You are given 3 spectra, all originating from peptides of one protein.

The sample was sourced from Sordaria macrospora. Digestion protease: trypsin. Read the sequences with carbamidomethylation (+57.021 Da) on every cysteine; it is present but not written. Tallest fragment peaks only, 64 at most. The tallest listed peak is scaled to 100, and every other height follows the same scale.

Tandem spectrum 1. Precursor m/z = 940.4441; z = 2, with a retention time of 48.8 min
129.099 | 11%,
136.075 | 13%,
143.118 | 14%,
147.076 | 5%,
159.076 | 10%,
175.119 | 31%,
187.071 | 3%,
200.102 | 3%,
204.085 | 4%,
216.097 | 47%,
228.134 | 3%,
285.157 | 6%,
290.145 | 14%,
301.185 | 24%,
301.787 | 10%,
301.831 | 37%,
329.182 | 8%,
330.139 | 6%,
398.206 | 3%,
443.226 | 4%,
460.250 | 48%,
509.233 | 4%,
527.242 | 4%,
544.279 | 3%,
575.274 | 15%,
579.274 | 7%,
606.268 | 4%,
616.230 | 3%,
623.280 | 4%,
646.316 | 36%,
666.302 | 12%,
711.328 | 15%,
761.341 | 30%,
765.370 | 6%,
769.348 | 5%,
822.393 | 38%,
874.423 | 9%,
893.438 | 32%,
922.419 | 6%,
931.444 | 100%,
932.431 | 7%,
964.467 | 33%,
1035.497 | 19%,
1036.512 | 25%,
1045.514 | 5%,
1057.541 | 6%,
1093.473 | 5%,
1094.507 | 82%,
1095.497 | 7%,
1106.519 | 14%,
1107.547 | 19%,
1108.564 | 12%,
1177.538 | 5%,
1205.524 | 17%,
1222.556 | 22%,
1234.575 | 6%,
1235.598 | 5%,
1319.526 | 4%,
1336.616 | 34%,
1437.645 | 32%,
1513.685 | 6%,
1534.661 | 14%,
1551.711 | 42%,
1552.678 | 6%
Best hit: SAGINTNQYGLDADGIDR
P(correct): 99%
Fragment ions: 175.12 [y1], 290.15 [y2], 460.25 [y4], 575.27 [y5], 646.32 [y6], 761.34 [y7], 874.42 [y8], 931.44 [y9], 1094.51 [y10], 1222.56 [y11], 1336.62 [y12], 1437.65 [y13], 1551.71 [y14], 159.08 [b2], 216.10 [b3], 329.18 [b4], 443.23 [b5], 544.28 [b6], 1234.58 [b12], 1205.52 [y11-NH3], 1534.66 [y14-NH3], 527.24 [b6-NH3], 769.35 [b8-NH3], 301.19 [a4], 187.07 [int DA], 228.13 [int IN], 285.16 [int GIN], 330.14 [int NTN], 136.08 [imm. Y]

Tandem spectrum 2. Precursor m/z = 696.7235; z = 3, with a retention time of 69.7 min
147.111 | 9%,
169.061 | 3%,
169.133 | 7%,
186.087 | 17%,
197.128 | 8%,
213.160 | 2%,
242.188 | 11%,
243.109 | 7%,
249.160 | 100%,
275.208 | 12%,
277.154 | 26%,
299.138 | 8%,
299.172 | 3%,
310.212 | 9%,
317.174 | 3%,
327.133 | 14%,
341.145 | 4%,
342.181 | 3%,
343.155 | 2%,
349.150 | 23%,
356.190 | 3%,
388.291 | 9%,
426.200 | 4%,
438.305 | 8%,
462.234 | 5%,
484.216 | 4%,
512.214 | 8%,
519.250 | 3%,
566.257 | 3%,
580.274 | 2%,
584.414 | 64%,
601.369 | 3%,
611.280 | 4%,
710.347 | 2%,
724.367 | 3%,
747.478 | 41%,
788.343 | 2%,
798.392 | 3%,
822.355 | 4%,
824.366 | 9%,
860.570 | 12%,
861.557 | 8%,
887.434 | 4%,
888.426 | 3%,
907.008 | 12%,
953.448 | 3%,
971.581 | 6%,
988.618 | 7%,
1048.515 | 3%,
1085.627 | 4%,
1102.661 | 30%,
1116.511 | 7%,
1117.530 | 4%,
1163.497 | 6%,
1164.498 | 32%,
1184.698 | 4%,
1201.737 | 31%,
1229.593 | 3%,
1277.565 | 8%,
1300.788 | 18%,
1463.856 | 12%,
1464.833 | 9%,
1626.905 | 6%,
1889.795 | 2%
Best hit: YLGQYYVVNQLYPVLKK
P(correct): 99%
Fragment ions: 147.11 [y1], 275.21 [y2], 388.29 [y3], 584.41 [y5], 747.48 [y6], 860.57 [y7], 988.62 [y8], 1102.66 [y9], 1201.74 [y10], 601.37 [y10++], 1300.79 [y11], 1463.86 [y12], 1626.91 [y13], 277.15 [b2], 462.23 [b4], 887.43 [b7], 971.58 [y8-NH3], 1085.63 [y9-NH3], 1184.70 [y10-NH3], 249.16 [a2], 169.13 [int PV-CO], 186.09 [int GQ], 197.13 [int PV], 213.16 [int VL], 242.19 [int LK], 243.11 [int NQ], 299.14 [int YY-CO], 299.17 [int LGQ], 310.21 [int PVL], 327.13 [int YY], 349.15 [int GQY], 356.19 [int NQL], 426.20 [int YYV], 438.31 [int PVLK], 512.21 [int GQYY]

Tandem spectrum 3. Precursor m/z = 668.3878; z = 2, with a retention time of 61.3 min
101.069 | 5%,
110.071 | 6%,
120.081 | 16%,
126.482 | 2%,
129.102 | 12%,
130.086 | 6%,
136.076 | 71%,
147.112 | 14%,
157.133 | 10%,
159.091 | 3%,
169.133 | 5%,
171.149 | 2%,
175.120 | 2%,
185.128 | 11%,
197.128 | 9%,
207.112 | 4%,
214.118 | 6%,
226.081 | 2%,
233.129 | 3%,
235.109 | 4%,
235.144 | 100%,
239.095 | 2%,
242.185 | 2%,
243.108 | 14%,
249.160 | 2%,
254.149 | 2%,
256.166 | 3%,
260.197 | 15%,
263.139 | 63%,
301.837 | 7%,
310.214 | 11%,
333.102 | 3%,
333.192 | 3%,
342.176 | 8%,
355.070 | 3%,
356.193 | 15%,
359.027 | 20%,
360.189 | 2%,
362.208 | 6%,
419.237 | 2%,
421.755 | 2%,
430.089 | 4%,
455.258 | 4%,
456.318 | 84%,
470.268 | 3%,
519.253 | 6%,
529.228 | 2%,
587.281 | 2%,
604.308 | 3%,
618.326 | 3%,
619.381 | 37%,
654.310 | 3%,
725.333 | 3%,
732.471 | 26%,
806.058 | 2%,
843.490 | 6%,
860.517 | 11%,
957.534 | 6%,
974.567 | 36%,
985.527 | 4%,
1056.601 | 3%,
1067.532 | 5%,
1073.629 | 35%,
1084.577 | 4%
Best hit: YVVNQLYPVLK
P(correct): 99%
Fragment ions: 147.11 [y1], 260.20 [y2], 456.32 [y4], 619.38 [y5], 732.47 [y6], 860.52 [y7], 974.57 [y8], 1073.63 [y9], 263.14 [b2], 362.21 [b3], 604.31 [b5], 129.10 [y1-H2O], 130.09 [y1-NH3], 242.19 [y2-H2O], 843.49 [y7-NH3], 957.53 [y8-NH3], 1056.60 [y9-NH3], 587.28 [b5-NH3], 235.14 [a2], 169.13 [int PV-CO], 197.13 [int PV], 214.12 [int VN], 243.11 [int NQ], 310.21 [int PVL], 342.18 [int VNQ], 356.19 [int NQL], 360.19 [int YPV], 455.26 [int VNQL], 519.25 [int NQLY], 101.07 [imm. Q], 136.08 [imm. Y]

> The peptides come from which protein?
Uncharacterized protein (SMACR_03183, A0A8S8ZYU0).

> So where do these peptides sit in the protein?
SAGINTNQYGLDADGIDR (109-126), YLGQYYVVNQLYPVLKK (132-148), YVVNQLYPVLK (137-147).

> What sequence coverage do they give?
Of 333 residues, they cover 35 (11%).